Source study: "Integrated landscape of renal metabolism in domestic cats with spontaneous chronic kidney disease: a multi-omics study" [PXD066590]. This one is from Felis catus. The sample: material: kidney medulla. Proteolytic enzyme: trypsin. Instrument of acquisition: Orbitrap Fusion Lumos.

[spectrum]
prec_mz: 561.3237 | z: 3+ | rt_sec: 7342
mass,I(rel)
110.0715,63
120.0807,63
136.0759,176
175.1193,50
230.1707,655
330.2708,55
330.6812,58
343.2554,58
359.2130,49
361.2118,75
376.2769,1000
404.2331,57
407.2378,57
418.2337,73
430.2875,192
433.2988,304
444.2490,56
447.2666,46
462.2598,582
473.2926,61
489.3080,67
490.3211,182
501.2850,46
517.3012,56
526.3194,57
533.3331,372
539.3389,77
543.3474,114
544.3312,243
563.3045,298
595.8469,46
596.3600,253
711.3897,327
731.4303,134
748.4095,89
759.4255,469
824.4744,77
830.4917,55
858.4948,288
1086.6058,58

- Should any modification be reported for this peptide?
  Yes, report a TMT 6/10/11-plex tag on the N-terminus and a TMT 6/10/11-plex tag on K11.

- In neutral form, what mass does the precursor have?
  A neutral mass of 1680.949 Da follows from (m/z − 1.00728) × 3.

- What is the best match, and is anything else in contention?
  {"[TMT6plex]-EFGPVVIDYGK[TMT6plex]": 0.99}

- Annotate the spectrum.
  120.0807 -> immonium F; 136.0759 -> immonium Y; 230.1707 -> whole tag; 359.2130 -> b1; 376.2769 -> y1; 433.2988 -> y2; 563.3045 -> b3; 596.3600 -> y3; 711.3897 -> y4; 731.4303 -> a5; 759.4255 -> b5; 824.4744 -> y5; 858.4948 -> b6; 1086.6058 -> b8

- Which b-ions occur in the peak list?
  b1, b3, b5, b6 and b8.

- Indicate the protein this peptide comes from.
  AAA+ ATPase domain-containing protein (DYNC1H1, A0ABI7XU61), residues 1101 to 1111.